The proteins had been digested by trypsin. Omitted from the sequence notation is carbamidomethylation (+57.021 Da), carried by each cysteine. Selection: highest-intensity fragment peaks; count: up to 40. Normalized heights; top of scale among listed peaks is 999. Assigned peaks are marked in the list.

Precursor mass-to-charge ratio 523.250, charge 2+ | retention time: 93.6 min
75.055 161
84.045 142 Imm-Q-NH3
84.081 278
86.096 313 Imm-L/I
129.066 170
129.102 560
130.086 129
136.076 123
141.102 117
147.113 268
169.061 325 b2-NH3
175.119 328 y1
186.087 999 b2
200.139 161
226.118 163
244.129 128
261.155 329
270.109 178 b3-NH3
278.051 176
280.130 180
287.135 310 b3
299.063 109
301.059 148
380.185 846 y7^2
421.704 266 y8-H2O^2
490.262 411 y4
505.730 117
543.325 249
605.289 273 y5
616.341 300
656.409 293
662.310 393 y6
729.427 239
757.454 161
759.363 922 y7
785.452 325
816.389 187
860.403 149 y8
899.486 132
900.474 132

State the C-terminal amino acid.
R (arginine).

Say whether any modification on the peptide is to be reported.
Yes: deamidation on N6.

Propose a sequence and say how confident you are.
GQTPGN(deam)SIDR (confidence 99%)

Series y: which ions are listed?
y1, y4, y5, y6, y7 and y8.

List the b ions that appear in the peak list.
b2 and b3.

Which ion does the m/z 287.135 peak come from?
At m/z 287.135: b3, corresponding to the first 3 residues (GQT), charge 1+.

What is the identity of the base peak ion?
That peak, m/z 186.087, is b2: the first 2 residues (GQ), charge 1+.